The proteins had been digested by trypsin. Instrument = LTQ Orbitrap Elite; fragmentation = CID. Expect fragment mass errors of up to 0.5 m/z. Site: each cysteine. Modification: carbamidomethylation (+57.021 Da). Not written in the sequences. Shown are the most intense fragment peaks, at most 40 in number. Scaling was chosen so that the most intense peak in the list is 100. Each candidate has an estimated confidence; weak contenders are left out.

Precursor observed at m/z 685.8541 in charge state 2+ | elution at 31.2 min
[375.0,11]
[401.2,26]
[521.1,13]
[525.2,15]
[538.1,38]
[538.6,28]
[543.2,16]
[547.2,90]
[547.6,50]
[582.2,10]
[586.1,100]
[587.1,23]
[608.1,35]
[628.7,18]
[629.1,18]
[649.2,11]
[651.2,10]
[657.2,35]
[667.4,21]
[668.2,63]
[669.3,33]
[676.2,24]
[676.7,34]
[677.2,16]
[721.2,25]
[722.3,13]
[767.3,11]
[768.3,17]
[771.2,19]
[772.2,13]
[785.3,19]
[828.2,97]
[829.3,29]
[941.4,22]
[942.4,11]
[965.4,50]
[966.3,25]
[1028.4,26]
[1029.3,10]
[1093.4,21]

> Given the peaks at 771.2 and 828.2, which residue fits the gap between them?
Difference 57.0, in line with glycine (G) (residue mass 57.0).

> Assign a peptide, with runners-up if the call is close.
LSAASLGNAPQGER (high, 99%)

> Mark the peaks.
y5 = 586.1; y8 = 828.2; y6 = 657.2; parent-H2O²⁺ = 676.7; y8+i = 829.3; y10 = 1028.4; y5+i = 587.1; y9 = 941.4; b9 = 785.3; y7 = 771.2; b9-NH3 = 768.3; b6 = 543.2; b6-H2O = 525.2; b9-H2O = 767.3; y9+i = 942.4; b7-H2O = 582.2; y10+i = 1029.3